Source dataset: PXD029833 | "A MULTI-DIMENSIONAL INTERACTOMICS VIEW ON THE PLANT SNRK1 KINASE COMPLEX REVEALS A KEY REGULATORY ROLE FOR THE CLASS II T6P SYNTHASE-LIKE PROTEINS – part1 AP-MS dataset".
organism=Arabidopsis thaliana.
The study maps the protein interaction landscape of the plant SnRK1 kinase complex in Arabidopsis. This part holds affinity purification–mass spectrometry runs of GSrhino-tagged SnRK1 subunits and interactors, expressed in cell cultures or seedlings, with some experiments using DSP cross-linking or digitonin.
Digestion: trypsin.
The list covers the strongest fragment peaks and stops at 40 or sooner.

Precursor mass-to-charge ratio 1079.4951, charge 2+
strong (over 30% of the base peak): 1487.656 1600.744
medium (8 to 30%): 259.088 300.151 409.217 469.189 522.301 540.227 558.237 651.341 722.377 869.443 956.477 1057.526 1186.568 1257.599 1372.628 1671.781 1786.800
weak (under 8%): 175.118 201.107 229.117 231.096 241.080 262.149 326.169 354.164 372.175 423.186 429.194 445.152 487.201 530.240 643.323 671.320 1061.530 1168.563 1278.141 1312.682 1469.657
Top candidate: EELDAIDDAETSFAEIFSR [almost certain]
Mods: none | Elemental formula: C93H140N22O37 | Cleavages seen: 17 of 18 | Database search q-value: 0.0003 | Measured neutral mass: 2156.976 Da | Residues whose order the peaks leave open: none
Ions assigned:
y1 175.118
int LD 229.117
a2 231.096
b2-H2O 241.080
b2 259.088
y2 262.149
int LDA 300.151
b3-H2O 354.164
b3 372.175
y3 409.217
int ELDA 429.194
b4-H2O 469.189
b4 487.201
y4 522.301
a5 530.240
b5-H2O 540.227
b5 558.237
a6 643.323
y5 651.341
b6 671.320
y6 722.377
y7 869.443
y8 956.477
y9 1057.526
y10-H2O 1168.563
y10 1186.568
y11 1257.599
y12 1372.628
y13-H2O 1469.657
y13 1487.656
y14 1600.744
y15 1671.781
y16 1786.800